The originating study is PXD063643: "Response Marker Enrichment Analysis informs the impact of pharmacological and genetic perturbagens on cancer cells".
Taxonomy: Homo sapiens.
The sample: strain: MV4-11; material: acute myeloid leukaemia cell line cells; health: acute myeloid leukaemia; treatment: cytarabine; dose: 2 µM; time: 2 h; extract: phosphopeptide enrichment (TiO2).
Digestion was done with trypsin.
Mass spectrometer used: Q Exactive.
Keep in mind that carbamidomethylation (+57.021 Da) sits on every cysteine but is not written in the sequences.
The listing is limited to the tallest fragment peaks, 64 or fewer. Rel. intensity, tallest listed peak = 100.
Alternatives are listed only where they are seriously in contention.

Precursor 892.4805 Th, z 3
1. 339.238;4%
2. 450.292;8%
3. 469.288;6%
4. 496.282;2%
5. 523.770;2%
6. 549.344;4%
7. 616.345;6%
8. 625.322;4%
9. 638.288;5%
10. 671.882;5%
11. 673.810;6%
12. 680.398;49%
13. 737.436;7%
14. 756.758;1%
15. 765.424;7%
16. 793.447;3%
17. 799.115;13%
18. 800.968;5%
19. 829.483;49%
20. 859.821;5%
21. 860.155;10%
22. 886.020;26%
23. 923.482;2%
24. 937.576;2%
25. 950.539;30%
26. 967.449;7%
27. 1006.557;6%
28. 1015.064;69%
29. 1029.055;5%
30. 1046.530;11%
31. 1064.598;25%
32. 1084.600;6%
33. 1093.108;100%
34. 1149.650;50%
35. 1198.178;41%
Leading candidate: S[Phospho]LPLGVEELGQLPPVEGPGGRPLRK (90%)
Formula: C116H196N33O37P | Precursor error: -0.4 ppm | Explained intensity: 85% | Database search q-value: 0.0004 | Protein match: Regulator of G-protein signaling 14 (RGS14, O43566) | Neutral mass: 2674.420 Da | Residues the ladder does not order: S1-L2, Q11-L12, P13-E16, G17-K25
Peak assignments:
1. 339.238;4% [?]
2. 450.292;8% [?]
3. 469.288;6% [y9 2+]
4. 496.282;2% [?]
5. 523.770;2% [?]
6. 549.344;4% [b6-H3PO4]
7. 616.345;6% [?]
8. 625.322;4% [int(PLGVEE)]
9. 638.288;5% [?]
10. 671.882;5% [y13-NH3 2+]
11. 673.810;6% [?]
12. 680.398;49% [y13 2+]
13. 737.436;7% [?]
14. 756.758;1% [?]
15. 765.424;7% [?]
16. 793.447;3% [?]
17. 799.115;13% [?]
18. 800.968;5% [y15 2+]
19. 829.483;49% [y16 2+]
20. 859.821;5% [precursor-H3PO4 3+]
21. 860.155;10% [precursor-H3PO4 3+ isotope]
22. 886.020;26% [y17 2+]
23. 923.482;2% [?]
24. 937.576;2% [y9]
25. 950.539;30% [y18 2+]
26. 967.449;7% [?]
27. 1006.557;6% [y19-NH3 2+]
28. 1015.064;69% [y19 2+]
29. 1029.055;5% [?]
30. 1046.530;11% [?]
31. 1064.598;25% [y20 2+]
32. 1084.600;6% [y21-NH3 2+]
33. 1093.108;100% [y21 2+]
34. 1149.650;50% [y22 2+]
35. 1198.178;41% [y23 2+]